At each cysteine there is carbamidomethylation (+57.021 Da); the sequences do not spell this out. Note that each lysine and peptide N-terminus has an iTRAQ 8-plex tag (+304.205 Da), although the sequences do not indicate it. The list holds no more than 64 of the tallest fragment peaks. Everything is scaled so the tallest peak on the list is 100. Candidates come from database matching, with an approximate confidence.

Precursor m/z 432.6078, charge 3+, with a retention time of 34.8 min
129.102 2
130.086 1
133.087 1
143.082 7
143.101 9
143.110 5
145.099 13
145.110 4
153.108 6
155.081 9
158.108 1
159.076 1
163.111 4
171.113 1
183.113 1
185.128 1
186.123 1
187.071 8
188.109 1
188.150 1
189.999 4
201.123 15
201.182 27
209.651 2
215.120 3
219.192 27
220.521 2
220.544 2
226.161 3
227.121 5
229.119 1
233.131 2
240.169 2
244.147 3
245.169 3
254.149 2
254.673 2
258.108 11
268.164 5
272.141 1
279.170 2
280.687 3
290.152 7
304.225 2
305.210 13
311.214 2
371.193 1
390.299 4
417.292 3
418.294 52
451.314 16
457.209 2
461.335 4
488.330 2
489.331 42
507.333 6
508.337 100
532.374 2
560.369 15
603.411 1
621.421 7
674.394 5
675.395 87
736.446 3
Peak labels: y1 +K at 451.314 | y1^2 at 226.161 | y2 +G at 508.337 | y2^2 at 254.673 | y3 +I at 621.421 | y3^2 at 311.214 | y4 +D at 736.446 | b1 +L at 418.294 | b2 +A at 489.331 | b3 +A at 560.369 | b4 +D at 675.395 | y3-H2O at 603.411 | a1 at 390.299 | a2 at 461.335 | a3 at 532.374 | internal-AA at 143.082 | internal-AD-CO at 159.076 | internal-IG at 171.113 | internal-AD at 187.071 | internal-DI-CO at 201.123 | internal-DI at 229.119 | internal-AAD at 258.108 | internal-AADI at 371.193 | tag ion at 305.210
Best hit: LAADIGK
Assignment confidence: confident, 98%
Modifications: only the fixed ones; Precursor error: -4.2 ppm; Explained intensity: 69%; Cleavages seen: 6 of 6; Neutral mass: 1294.802 Da

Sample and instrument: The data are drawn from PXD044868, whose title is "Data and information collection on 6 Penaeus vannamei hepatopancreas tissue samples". Sample organism: Penaeus vannamei. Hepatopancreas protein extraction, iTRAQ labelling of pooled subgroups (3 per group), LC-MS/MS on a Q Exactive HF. Experimental condition: material: hepatopancreas; treatment: white spot syndrome virus infection; time: 12 h post infection. The enzyme used for digestion was trypsin. The instrument in this experiment was Q Exactive HF.